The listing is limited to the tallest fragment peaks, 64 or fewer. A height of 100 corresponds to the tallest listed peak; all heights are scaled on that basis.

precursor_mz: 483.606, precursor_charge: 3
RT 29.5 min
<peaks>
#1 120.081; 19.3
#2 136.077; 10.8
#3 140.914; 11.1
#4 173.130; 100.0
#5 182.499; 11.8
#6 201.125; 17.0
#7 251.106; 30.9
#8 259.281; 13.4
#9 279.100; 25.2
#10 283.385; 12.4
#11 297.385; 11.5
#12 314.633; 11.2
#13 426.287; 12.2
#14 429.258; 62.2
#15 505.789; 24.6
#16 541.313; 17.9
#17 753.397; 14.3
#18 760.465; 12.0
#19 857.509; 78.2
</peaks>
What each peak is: y(7) = 857.509; y(7)^2+ = 429.258; b(2) = 201.125; a(2) = 173.130; Y immonium = 136.077
Peptide: SIDYLPNVLMKR, toss-up
Observed mass: 1447.796 Da

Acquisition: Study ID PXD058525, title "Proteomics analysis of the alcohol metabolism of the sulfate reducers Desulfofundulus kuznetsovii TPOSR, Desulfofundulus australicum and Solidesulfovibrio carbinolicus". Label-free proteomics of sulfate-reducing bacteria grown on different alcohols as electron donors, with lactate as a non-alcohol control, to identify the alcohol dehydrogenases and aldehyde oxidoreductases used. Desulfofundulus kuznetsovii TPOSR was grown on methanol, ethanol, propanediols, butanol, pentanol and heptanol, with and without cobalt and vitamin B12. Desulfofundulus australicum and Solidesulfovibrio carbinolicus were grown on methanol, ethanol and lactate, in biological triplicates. Mid-exponential cells pelleted, sonicated, reduced (DTT), urea-denatured, acrylamide-alkylated, protein aggregation capture on magnetic beads, on-bead trypsin digestion, C8 cleanup; label-free nLC-MS/MS on Orbitrap Exploris 480. Protein cleavage by trypsin. How were the spectra acquired? On Orbitrap Exploris 480, using HCD.